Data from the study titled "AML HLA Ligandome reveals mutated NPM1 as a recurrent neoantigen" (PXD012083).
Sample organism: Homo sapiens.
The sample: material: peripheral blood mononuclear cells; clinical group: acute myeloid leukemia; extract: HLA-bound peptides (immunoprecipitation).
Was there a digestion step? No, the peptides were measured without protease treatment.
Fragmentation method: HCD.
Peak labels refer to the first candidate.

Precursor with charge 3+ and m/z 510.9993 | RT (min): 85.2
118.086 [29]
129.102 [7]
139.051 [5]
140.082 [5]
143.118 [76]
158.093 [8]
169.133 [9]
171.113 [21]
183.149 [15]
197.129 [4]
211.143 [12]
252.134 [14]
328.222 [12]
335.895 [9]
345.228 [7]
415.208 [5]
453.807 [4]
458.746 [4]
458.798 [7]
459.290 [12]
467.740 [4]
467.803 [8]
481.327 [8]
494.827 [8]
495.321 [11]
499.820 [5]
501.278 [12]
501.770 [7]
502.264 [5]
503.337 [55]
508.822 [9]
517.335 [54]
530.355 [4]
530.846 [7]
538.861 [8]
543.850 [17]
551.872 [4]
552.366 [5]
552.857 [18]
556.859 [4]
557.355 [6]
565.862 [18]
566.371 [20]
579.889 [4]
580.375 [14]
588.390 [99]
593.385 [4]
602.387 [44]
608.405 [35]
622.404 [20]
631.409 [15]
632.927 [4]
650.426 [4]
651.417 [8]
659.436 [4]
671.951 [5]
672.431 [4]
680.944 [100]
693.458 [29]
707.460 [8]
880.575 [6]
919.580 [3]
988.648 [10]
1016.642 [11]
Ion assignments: 118.086 -> y1 | 143.118 -> a2 | 171.113 -> b2 | 328.222 -> y3 | 481.327 -> internal PVKR | 495.321 -> b5 | 543.850 -> b10-H2O++ | 552.857 -> b10++ | 593.385 -> b11-H2O++ | 602.387 -> b11++ | 672.431 -> y12-NH3++ | 680.944 -> y12++ | 707.460 -> b13++ | 880.575 -> y8
Peptide: AVPVKRPRVTVPLV
Estimated probability: 0.90
PTMs: none
Elemental formula: C71H127N21O16
Calculated mass: 1529.9770 Da
Precursor mass error: -0.6 ppm
Matched intensity: 36%
Backbone bonds with an ion: 6 of 13
Protein: RNA-binding protein Raly (RALY, Q9UKM9)
Position in protein: 142-155
Taxon: Homo sapiens
Order not shown by the fragments: A1-V2, P3-K5, P7-T10, P12-L13